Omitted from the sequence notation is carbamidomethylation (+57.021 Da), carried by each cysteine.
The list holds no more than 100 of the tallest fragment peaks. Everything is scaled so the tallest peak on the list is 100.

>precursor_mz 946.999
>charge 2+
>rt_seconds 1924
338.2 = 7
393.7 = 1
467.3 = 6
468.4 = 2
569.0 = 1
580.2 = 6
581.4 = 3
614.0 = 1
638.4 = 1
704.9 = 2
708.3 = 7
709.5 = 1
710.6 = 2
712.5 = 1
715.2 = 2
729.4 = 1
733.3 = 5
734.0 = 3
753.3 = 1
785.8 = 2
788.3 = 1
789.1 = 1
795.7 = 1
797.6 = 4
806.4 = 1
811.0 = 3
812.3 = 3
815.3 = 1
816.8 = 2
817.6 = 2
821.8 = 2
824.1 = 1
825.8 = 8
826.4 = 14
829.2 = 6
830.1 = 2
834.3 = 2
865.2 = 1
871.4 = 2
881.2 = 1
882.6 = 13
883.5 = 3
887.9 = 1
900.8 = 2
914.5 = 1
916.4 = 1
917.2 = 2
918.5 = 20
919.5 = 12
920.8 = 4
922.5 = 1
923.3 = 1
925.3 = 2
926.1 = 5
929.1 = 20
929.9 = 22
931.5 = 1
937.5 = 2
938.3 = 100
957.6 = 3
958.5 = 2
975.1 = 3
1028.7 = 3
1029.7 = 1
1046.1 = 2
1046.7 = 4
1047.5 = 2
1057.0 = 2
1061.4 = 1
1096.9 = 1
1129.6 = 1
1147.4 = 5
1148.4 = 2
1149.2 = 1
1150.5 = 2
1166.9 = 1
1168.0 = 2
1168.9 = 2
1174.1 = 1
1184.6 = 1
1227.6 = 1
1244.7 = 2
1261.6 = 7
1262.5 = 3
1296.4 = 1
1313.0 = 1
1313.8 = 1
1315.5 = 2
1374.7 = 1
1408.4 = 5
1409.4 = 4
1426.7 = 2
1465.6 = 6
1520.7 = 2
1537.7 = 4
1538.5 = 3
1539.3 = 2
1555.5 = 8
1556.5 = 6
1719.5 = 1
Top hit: EIGQGFNTQPIKLEYR 99%
Modifications: none | Theoretical neutral mass: 1891.9792 Da | Intensity explained: 57% | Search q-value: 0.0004 | Neutral mass: 1891.983 Da
Peak labels: 338.2 is y2 | 580.2 is y4 | 708.3 is y5 | 918.5 is y7 | 1046.7 is y8 | 1147.4 is y9 | 1261.6 is y10 | 1465.6 is y12 | 733.3 is y12^2+ | 797.6 is y13^2+ | 825.8 is y14^2+ | 882.6 is y15^2+ | 1555.5 is b14 | 1028.7 is y8-H2O | 829.2 is b8-H2O | 957.6 is b9-H2O | 1537.7 is b14-H2O | 938.3 is precursor-H2O^2+ | 830.1 is b8-H2O M+1 | 919.5 is y7 M+1 | 1029.7 is y8-H2O M+1 | 1047.5 is y8 M+1 | 1148.4 is y9 M+1 | 1262.5 is y10 M+1 | 1538.5 is b14-H2O M+1 | 1556.5 is b14 M+1

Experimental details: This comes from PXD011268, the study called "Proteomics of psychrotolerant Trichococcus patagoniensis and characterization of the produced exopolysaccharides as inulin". The sample was prepared from Trichococcus patagoniensis. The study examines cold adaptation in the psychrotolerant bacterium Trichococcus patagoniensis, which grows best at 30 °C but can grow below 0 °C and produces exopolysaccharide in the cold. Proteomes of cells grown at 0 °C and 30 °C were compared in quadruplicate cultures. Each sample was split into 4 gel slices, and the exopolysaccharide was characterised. Digest: trypsin. Acquisition details: instrument LTQ Orbitrap, fragmentation CID. MS2 resolution: low (0.5 m/z tolerance).